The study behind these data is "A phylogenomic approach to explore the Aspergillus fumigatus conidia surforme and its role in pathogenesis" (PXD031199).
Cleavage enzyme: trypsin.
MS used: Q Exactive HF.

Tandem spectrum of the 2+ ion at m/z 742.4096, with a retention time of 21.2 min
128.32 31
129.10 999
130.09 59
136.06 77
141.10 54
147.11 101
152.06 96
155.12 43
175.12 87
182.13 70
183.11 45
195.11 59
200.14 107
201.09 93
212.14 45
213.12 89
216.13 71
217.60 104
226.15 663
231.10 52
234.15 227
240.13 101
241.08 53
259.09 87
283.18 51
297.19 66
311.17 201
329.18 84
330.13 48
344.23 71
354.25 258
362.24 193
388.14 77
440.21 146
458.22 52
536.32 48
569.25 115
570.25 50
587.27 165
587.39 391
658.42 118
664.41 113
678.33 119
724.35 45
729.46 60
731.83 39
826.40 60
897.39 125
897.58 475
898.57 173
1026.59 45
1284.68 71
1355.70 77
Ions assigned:
147.11 → y1 +K
234.15 → y2 +S
362.24 → y3 +K
587.39 → y5 +PK
658.42 → y6 +A
729.46 → y7 +A
1026.59 → y10 +EPA
1284.68 → y12 +EE
1355.70 → y13 +A
200.14 → b2 +KA
329.18 → b3 +E
458.22 → b4 +E
587.27 → b5 +E
826.40 → b8 +PAA
129.10 → y1-18
130.09 → y1-17
216.13 → y2-18
344.23 → y3-18
182.13 → b2-18
183.11 → b2-17
311.17 → b3-18
440.21 → b4-18
569.25 → b5-18
570.25 → b5-17
240.13 → internal-PAA
297.19 → internal-APK
354.25 → internal-PKK
388.14 → internal-EEE
536.32 → internal-PAAAPK
Proposed peptide: KAEEEPAAAPKKSK
Probability correct: 99%
Modifications: none | Formula: C64H110N18O22 | Precursor mass error: +0.3 ppm | Share of listed intensity explained: 59% | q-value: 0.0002 | Measured neutral mass: 1482.805 Da | Order taken from the database: P6-A7, P10-K11